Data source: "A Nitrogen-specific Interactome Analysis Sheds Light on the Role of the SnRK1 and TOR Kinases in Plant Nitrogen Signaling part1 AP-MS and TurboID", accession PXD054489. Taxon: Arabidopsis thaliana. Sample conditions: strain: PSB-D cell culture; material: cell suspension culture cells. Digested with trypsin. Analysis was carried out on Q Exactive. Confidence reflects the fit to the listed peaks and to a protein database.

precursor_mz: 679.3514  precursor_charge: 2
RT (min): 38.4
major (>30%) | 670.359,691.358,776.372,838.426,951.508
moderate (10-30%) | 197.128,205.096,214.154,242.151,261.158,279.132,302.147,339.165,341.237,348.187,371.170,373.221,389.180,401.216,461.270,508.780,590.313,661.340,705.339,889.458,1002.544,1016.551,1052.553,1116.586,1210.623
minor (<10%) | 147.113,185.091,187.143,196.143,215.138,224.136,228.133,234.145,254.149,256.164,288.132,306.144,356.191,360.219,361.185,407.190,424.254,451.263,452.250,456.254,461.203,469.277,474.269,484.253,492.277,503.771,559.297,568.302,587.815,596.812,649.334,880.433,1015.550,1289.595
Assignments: y1 = 147.113, y2 = 261.158, y3 = 360.219, y4 = 461.270, y5 = 590.313, y6 = 691.358, y7 = 838.426, y8 = 951.508, y9 = 1052.553, y11 = 1210.623, b2 = 205.096, b3 = 306.144, b4 = 407.190, y10-18^2 = 568.302, y11-18^2 = 596.812, b3-18 = 288.132, b4-18 = 389.180, b6-18 = 649.334, internal-TI-28 = 187.143, internal-TI-18 = 197.128, internal-TI = 215.138
Match: FGTTIFTETVNK [confident, 99%]
Modified residues: none; Elemental formula: C62H96N14O20; Theoretical neutral mass: 1356.6925 Da; Error: -3.2 ppm; Matched intensity: 41%; Bonds covered: 11 of 11; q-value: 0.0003; Precursor neutral mass: 1356.688 Da; Residues whose order the peaks leave open: none
Another precursor seems to contribute: QINLIADEINSK (2+), giving y2 = 234.145, y3 = 348.187, b3 = 356.191, b4 = 469.277, y6 = 705.339, y7 = 776.372, y8 = 889.458, y9 = 1002.544, y10 = 1116.586